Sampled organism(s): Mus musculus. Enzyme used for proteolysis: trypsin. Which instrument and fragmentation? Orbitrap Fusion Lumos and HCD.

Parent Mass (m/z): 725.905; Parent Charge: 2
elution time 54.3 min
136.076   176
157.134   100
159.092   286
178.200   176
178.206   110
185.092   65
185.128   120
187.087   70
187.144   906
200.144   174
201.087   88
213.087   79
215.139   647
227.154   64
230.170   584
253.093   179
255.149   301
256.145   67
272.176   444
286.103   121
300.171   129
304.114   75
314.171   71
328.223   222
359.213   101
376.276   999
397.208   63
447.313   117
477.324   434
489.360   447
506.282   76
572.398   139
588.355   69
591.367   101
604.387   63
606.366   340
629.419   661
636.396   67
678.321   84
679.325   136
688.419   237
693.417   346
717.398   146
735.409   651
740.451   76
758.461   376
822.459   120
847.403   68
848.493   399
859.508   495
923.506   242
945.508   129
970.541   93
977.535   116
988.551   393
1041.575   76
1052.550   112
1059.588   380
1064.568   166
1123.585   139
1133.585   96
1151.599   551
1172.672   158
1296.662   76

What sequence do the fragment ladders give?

Precursor m/z 725.905, charge 2+, neutral mass 1449.795 Da.

y ions read from the C-terminal end; the starting point is water plus a proton (19.018):
y1 376.276: +357.258 = K(+229.16)
y2 489.360: +113.084 = L/I
y3 636.396: +147.036 = M(+15.99)
y4 693.417: +57.021 = G
y5 822.459: +129.042 = E
y6 923.506: +101.047 = T
y7 1052.550: +129.044 = E
y8 1123.585: +71.035 = A
Remaining mass between the last y ion and MH+: 327.22 = a stretch that the mass alone does not identify

b series | from N-terminus | start H+ (1.007):
b2 215.139: +214.132 = a gap consistent with L/I + T
b3 328.223: +113.084 = L/I

From these steps alone: [214.132 Da]LAETEGM[+15.9949]LK[+229.1629]. Leu and Ile weigh the same, so both are written L.

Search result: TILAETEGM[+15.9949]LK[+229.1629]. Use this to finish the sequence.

TI weighs 214.132, for the gap of 214.132.
Peptide mass: 1449.795 Da (calculated).

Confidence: 0.99
Assignments: 187.144 a2, 215.139 b2, 230.170 whole tag, 314.171 internal-LAE, 328.223 b3, 376.276 y1, 489.360 y2, 572.398 y3-CH4SO, 629.419 y4-CH4SO, 636.396 y3, 693.417 y4, 717.398 precursor-NH3²⁺, 758.461 y5-CH4SO, 822.459 y5, 859.508 y6-CH4SO, 923.506 y6, 988.551 y7-CH4SO, 1052.550 y7, 1059.588 y8-CH4SO, 1123.585 y8, 1172.672 y9-CH4SO